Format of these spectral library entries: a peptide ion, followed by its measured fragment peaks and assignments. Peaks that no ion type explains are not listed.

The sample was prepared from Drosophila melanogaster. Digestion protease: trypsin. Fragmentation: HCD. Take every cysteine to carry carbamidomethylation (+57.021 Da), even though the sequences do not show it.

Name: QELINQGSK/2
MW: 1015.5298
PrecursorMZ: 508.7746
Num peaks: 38
101.072 91 a1+
129.103 198 y1-H2O+
130.087 115 y1-NH3+
147.113 185 y1+
199.181 176 int(LI-CO)
216.135 45 y2-H2O+
227.176 58 int(LI)
228.135 49 int(IN)
230.114 152 a2+
234.146 118 y2+
240.099 289 b2-H2O+
241.083 141 b2-NH3+
243.110 105 int(NQ)
258.109 162 b2+
291.167 291 y3+
300.132 41 int(NQG)
353.183 165 b3-H2O+
354.167 141 b3-NH3+
371.194 72 b3+
387.163 37 int(NQGS)
401.216 64 y4-H2O+
402.199 134 y4-NH3+
419.226 151 y4+
466.267 91 b4-H2O+
499.769 329 prec-H2O++
515.259 37 y5-H2O+
516.243 215 y5-NH3+
533.270 999 y5+
580.311 76 b5-H2O+
628.344 36 y6-H2O+
629.330 51 y6-NH3+
646.354 662 y6+
708.370 37 b6-H2O+
742.414 41 y7-NH3+
759.439 557 y7+
765.392 80 b7-H2O+
852.424 58 b8-H2O+
888.484 95 y8+
ID confidence: secure

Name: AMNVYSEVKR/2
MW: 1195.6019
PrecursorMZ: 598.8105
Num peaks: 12
136.076 131 imm. Y
158.093 70 y1-NH3+
175.091 432 a2+
175.120 328 y1+
203.086 235 b2+
317.129 472 b3+
402.284 95 y3+
618.360 467 y5+
781.424 999 y6+
880.497 298 y7+
977.510 81 y8-NH3+
994.540 533 y8+
ID confidence: secure

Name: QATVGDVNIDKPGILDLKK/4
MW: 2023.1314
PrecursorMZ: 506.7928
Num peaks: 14
129.103 999 y1-H2O+
130.087 260 y1-NH3+
147.114 494 y1+
272.125 141 int(VGD)
284.126 100 b3-NH3+
382.210 106 b4-H2O+
388.294 170 y3+
503.320 163 y4+
554.259 498 b6-H2O+
572.270 205 b6+
616.406 100 y5+
620.390 93 y11++
677.412 165 y12++
883.565 721 y8+
ID confidence: secure

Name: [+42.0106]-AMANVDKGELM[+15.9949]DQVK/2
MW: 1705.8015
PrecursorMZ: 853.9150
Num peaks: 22
101.072 175 imm. Q
104.054 783 imm. M
129.103 968 y1-H2O+
130.087 270 y1-NH3+
147.114 546 y1+
245.097 999 b2+
246.182 214 y2+
316.134 618 b3+
317.129 541 int(MAN)
430.177 373 b4+
431.210 147 y7-NH3++
529.248 250 b5+
821.915 278 prec-CH4SO++
822.414 358 prec-CH4SO++ isotope
871.455 238 y8-CH4SO+
935.456 424 y8+
958.423 222 b9+
1063.548 278 y9+
1114.579 237 y10-CH4SO+
1178.567 447 y10+
1213.648 214 y11-CH4SO+
1327.694 307 y12-CH4SO+
ID confidence: secure